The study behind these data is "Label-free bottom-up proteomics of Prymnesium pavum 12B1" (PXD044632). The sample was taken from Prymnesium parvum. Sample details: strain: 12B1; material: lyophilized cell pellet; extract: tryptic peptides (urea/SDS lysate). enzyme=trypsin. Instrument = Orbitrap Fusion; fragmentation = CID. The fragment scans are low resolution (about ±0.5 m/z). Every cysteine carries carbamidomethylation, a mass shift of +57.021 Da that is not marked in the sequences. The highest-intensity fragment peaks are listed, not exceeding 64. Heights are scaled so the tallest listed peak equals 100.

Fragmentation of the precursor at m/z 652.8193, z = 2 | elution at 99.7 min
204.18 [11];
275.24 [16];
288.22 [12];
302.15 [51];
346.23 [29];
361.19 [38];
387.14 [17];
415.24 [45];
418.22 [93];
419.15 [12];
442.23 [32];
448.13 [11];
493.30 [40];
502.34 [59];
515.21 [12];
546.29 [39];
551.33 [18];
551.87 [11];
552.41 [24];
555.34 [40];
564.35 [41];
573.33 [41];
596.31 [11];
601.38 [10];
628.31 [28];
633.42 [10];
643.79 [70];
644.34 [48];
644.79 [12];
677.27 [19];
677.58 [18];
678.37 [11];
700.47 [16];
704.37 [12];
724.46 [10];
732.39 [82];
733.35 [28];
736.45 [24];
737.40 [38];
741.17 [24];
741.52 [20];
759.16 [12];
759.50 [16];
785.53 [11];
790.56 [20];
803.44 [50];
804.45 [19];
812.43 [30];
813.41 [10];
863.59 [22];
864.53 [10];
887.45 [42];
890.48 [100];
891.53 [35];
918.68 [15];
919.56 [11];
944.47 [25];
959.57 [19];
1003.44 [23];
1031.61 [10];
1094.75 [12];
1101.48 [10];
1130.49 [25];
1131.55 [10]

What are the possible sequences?
SDVLSAWQGWR
ID confidence: very strong, 99%
Also possible: nothing close

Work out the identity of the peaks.
302.15 b3; 361.19 y2; 387.14 a4; 415.24 b4; 418.22 y3; 419.15 y3 M+1; 502.34 b5 or y8++; 546.29 y4; 551.87 y9++; 555.34 b6-H2O; 573.33 b6; 643.79 prec-H2O++; 732.39 y5; 733.35 y5 M+1; 759.50 b7; 803.44 y6; 804.45 y6 M+1; 887.45 b8; 890.48 y7; 891.53 y7 M+1; 944.47 b9; 1003.44 y8; 1130.49 b10; 1131.55 b10 M+1

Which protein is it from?
glycerol-3-phosphate dehydrogenase (AB1Y20_021276, A0AB34JLL2), residues 421 to 431.